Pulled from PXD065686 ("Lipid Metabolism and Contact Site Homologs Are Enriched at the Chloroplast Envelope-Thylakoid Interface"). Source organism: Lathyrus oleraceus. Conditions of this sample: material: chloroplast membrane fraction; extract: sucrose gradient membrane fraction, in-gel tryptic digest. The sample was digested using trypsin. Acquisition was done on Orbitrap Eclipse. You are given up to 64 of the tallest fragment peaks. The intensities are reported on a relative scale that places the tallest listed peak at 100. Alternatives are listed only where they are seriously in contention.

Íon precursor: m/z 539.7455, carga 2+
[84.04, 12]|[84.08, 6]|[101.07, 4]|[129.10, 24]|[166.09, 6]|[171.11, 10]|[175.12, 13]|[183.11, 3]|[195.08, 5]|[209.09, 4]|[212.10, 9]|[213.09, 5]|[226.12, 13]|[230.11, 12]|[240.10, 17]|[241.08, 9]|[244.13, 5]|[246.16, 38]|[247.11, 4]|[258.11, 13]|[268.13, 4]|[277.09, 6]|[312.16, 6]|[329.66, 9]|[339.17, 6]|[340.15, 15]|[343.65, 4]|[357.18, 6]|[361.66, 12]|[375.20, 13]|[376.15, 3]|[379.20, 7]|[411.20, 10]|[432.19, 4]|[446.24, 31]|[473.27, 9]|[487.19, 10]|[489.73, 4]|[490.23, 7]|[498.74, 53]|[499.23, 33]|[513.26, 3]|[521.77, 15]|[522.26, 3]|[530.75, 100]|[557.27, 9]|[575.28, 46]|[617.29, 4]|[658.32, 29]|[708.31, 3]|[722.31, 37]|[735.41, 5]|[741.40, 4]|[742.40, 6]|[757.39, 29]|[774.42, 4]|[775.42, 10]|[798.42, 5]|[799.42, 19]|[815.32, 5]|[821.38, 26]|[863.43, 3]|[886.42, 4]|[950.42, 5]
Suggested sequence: QEVM(ox)EAEAR
How sure: 99%
Modified residues: oxidation on M4
Elemental formula: C42H71N13O18S
Precursor mass error: +0.3 ppm
Bonds covered: 8 of 8
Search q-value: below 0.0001
Protein match: Photosynthetic NDH subunit of subcomplex B 4, chloroplastic (KIW84_055528, A0A9D5AJV8)
Position in protein: 204-212
Protein's organism: Pisum sativum
Observed mass: 1077.476 Da
Order not shown by the fragments: none
Interpreted peaks: 530.75 [precursor-H2O^2+]; 575.28 [y5]; 246.16 [y2]; 722.31 [y6]; 446.24 [y4]; 757.39 [y7-CH4SO]; 658.32 [y6-CH4SO]; 821.38 [y7]; 240.10 [b2-H2O]; 340.15 [b3-NH3]; 375.20 [y3]; 258.11 [b2]; 175.12 [y1]; 230.11 [a2]; 361.66 [y6^2+]; 84.04 [imm(E-H2O)]; 487.19 [b4-NH3]; 411.20 [y7^2+]; 241.08 [b2-NH3]; 557.27 [y5-H2O]; 329.66 [y6-CH4SO^2+]; 379.20 [y7-CH4SO^2+]; 277.09 [M(ox)E internal]; 339.17 [b3-H2O]; 357.18 [b3]; 815.32 [b7-H2O]; 950.42 [y8]; 247.11 [VM(ox) internal]; 886.42 [y8-CH4SO]; 101.07 [a1]; 376.15 [EVM(ox) internal]